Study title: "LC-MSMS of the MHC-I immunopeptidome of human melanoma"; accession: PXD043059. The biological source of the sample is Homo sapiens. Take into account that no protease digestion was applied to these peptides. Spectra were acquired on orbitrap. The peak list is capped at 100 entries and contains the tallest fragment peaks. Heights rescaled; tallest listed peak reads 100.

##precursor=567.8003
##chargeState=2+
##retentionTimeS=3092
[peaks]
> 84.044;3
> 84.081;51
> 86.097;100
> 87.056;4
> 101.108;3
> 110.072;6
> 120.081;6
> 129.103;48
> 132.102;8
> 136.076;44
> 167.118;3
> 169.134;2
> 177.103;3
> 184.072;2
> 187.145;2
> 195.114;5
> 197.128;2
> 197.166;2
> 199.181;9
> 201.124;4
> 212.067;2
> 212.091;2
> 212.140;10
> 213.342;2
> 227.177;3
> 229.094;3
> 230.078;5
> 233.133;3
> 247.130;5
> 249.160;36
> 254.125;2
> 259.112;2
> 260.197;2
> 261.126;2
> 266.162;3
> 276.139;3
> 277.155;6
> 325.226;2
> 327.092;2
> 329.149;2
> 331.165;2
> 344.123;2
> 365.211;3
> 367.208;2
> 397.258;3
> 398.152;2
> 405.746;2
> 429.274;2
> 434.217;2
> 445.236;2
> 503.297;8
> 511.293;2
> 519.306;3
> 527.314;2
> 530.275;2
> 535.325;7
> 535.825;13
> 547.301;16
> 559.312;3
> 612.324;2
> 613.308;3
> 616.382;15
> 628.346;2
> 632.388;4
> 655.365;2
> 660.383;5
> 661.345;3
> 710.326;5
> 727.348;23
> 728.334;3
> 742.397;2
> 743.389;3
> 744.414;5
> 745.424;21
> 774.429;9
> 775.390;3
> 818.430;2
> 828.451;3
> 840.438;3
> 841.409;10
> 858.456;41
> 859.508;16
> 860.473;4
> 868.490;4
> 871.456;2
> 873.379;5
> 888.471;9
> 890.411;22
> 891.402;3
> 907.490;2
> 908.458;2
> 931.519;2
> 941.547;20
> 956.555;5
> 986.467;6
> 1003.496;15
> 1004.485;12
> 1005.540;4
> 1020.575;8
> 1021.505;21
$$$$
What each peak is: y1+ at 132.102; y2+ at 247.130; y7+ at 858.456; y8+ at 1021.505; b2+ at 277.155; b4+ at 547.301; b5+ at 660.383; b6+ at 774.429; b7+ at 888.471; b8+ at 1003.496; y7-H2O+ at 840.438; y7-NH3+ at 841.409; y8-NH3+ at 1004.485; b4-NH3+ at 530.275; b7-NH3+ at 871.456; b8-NH3+ at 986.467; a2+ at 249.160; a4+ at 519.306; a5+ at 632.388; a7+ at 860.473; int(NN) at 229.094; int(ND) at 230.078; int(NND) at 344.123; int(YNR) at 434.217; immonium L/I at 86.097; immonium N at 87.056; immonium Y at 136.076
Peptide: IYNRINNDL
Reliability: 0.99
Modifications: none | Calculated monoisotopic mass: 1133.5829 Da | Error: +2.8 ppm | Explained intensity: 47% | Bonds covered: 7 of 8 | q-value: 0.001 | From protein: Autophagy-related protein 2 homolog A (ATG2A, Q2TAZ0) | Precursor neutral mass: 1133.586 Da | Order taken from the database: N3-R4